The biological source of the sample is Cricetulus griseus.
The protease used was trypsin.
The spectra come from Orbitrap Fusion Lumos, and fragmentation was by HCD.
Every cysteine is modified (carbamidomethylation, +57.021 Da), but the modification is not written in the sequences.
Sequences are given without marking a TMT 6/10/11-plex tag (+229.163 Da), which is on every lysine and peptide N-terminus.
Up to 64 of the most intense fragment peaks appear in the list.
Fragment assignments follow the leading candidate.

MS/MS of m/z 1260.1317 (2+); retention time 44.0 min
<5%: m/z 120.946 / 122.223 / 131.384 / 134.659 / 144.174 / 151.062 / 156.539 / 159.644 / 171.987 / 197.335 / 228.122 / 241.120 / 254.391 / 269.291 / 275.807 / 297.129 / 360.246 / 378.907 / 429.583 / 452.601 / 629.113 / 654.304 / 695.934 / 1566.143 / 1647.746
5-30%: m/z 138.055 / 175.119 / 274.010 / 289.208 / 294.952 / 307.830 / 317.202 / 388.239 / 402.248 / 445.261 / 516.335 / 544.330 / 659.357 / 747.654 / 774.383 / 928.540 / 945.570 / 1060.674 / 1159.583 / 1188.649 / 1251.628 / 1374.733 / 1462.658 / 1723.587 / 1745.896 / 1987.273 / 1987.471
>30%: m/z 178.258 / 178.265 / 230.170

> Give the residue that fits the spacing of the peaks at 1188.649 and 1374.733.
The match is tryptophan (W): gap 186.084, residue mass 186.079.

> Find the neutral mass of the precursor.
The value is 2518.249 Da, the product of (m/z − 1.00728) and 2.

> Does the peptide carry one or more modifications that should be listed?
No, none.

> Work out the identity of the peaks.
m/z 175.119: y1 +R
m/z 402.248: y3 +NI
m/z 945.570: y6 +GKE
m/z 1188.649: y8 +NE
m/z 1374.733: y9 +W
m/z 317.202: b1 +S
m/z 388.239: b2 +A
m/z 445.261: b3 +G
m/z 544.330: b4 +V
m/z 659.357: b5 +D
m/z 774.383: b6 +D
m/z 928.540: y6-NH3
m/z 289.208: a1
m/z 360.246: a2
m/z 516.335: a4
m/z 1251.628: p-NH3²⁺
m/z 230.170: cleaved tag

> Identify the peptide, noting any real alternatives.
SAGVDDQENWNEGKENIR
Est. probability: 99%